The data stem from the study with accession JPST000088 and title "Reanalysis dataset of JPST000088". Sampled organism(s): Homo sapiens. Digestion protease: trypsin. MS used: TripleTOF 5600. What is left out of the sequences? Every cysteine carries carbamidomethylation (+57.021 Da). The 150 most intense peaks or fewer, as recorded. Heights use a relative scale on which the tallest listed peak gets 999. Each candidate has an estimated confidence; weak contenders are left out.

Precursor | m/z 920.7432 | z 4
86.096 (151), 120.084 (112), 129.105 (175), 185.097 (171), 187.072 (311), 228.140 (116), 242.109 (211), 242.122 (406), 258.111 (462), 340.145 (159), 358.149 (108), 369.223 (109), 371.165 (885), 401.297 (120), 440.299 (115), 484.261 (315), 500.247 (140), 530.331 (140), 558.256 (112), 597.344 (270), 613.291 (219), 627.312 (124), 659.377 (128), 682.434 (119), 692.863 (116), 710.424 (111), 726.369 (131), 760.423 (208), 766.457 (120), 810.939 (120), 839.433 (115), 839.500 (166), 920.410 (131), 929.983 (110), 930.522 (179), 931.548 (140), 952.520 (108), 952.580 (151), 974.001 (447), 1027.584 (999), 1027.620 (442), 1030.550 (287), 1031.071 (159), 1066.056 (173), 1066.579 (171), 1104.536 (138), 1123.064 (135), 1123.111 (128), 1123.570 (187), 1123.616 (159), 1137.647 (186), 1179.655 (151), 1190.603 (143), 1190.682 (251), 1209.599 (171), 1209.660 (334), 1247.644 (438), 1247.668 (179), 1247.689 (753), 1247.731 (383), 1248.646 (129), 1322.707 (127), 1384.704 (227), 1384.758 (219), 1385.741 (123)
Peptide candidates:
1. [+42.0106]-AAGELEGGKPLSGLLNALAQDTFHGYPGITEELLR	high
Modified residues: acetylation on the N-terminus
Precursor error: +14.8 ppm
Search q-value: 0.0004
Protein: COMM domain-containing protein 1 (COMMD1, Q8N668)
Position in protein: 2-36
Residues whose order the peaks leave open: A1-E4, L5-E6, G7-G13, A19-F23, G25-Y26, G28-I29, E32-R35
Interpreted peaks: immonium L/I = 86.096 | immonium F = 120.084 | int(AGE) = 258.111 | b4 = 371.165 | y4 = 530.331 | b6 = 613.291 | y5 = 659.377 | y12^2+ = 692.863 | y6 = 760.423 | b17^2+ = 810.939 | y8 = 930.522 | y17^2+ = 974.001 | y9 = 1027.584 | y18^2+ = 1030.550 | y19^2+ = 1066.056 | y20^2+ = 1123.064 | y20^2+ 13C = 1123.570 | b13 = 1209.599 | y11 = 1247.668 | b14 = 1322.707 | y12 = 1384.704